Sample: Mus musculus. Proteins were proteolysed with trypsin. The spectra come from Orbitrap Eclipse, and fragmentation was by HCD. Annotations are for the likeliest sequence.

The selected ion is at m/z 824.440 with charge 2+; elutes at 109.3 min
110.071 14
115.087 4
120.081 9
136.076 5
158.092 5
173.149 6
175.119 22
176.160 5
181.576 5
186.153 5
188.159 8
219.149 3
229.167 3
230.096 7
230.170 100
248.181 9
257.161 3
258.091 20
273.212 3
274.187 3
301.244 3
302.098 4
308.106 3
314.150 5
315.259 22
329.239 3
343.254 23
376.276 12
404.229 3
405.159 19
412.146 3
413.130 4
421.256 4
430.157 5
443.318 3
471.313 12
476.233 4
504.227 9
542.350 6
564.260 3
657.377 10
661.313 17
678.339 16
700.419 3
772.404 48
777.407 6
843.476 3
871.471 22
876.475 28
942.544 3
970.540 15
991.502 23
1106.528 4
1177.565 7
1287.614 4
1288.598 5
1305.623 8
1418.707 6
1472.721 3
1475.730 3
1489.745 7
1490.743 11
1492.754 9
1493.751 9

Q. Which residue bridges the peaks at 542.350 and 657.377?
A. A residue mass of 115.027, that of aspartate (D), matches the observed gap of 115.027.

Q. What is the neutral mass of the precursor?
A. Multiplying (m/z − 1.00728) by 2 gives a neutral mass of 1646.865 Da.

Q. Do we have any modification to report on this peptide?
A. Yes, a TMT 6/10/11-plex tag on the N-terminus and carbamidomethylation on C9.

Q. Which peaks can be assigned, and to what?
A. [(175.12, "y1 +R"), (274.19, "y2 +V"), (421.26, "y3 +F"), (678.34, "y5 +PC(cam)"), (777.41, "y6 +V"), (876.48, "y7 +V"), (991.50, "y8 +D"), (1106.53, "y9 +D"), (1177.57, "y10 +A"), (1305.62, "y11 +Q"), (343.25, "b1 +(tmt)-I"), (471.31, "b2 +Q"), (542.35, "b3 +A"), (657.38, "b4 +D"), (772.40, "b5 +D"), (871.47, "b6 +V"), (970.54, "b7 +V"), (158.09, "y1-NH3"), (257.16, "y2-NH3"), (404.23, "y3-NH3"), (564.26, "y4-NH3"), (661.31, "y5-NH3"), (1287.61, "y11-H2O"), (1288.60, "y11-NH3"), (315.26, "a1"), (443.32, "a2"), (843.48, "a6"), (942.54, "a7"), (230.10, "PC(cam)-CO internal"), (258.09, "PC(cam) internal"), (302.10, "ADD internal"), (308.11, "C(cam)F internal"), (405.16, "PC(cam)F internal"), (430.16, "QADD internal"), (504.23, "VPC(cam)F internal"), (120.08, "imm F"), (230.17, "whole tag")]

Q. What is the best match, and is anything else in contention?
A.
* (tmt)-IQADDVVPC(cam)FVR, 99%

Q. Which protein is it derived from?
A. Nitric oxide synthase 1 (Nos1, Q9Z0J4), residues 1218 to 1229.

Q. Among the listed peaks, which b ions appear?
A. b1, b2, b3, b4, b5, b6 and b7.

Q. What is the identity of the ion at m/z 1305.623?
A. m/z: 1305.623 | Ion: y11 | Description: the last 11 residues (QADDVVPCFVR), charge 1+

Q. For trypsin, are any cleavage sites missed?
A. There are none.